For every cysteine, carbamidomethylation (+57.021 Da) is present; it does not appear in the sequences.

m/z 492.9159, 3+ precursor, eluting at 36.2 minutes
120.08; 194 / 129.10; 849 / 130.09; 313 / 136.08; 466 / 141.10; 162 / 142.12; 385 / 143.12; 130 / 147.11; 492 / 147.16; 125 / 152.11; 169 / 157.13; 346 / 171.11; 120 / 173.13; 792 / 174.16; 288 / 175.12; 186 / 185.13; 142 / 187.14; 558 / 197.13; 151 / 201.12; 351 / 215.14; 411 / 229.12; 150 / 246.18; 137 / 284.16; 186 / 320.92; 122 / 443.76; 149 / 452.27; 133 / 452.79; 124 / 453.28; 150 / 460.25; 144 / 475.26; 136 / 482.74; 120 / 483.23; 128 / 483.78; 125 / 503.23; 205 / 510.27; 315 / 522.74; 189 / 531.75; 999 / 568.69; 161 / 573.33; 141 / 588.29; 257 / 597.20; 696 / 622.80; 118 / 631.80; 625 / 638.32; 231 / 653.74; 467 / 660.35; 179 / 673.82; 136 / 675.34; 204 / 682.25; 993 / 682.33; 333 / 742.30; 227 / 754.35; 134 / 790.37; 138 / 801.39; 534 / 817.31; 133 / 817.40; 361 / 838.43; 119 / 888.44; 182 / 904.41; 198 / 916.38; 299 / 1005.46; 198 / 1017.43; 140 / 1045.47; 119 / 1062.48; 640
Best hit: LTSLGTNDHEYVK
How sure: very high, 99%
PTMs: none
Chemical formula: C64H101N17O23
Explained intensity: 42%
Cleavages seen: 10 of 12
Cleavage: one end was not made by the enzyme
Order not shown by the fragments: H9-Y11
Peak labels: [(147.11, "y1"), (246.18, "y2"), (675.34, "y5"), (790.37, "y6"), (904.41, "y7"), (1005.46, "y8"), (503.23, "y8++"), (1062.48, "y9"), (531.75, "y9++"), (588.29, "y10++"), (631.80, "y11++"), (682.33, "y12++"), (215.14, "b2"), (129.10, "y1-H2O"), (130.09, "y1-NH3"), (522.74, "y9-H2O++"), (622.80, "y11-H2O++"), (197.13, "b2-H2O"), (284.16, "b3-H2O"), (187.14, "a2"), (136.08, "imm(Y)")]

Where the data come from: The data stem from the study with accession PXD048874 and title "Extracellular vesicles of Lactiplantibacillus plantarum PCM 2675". Experimental condition: organism: Lactiplantibacillus plantarum; strain: PCM 2675; material: extracellular vesicles; medium: MRS agar. The proteins had been digested by trypsin. Acquisition was done on Q Exactive HF.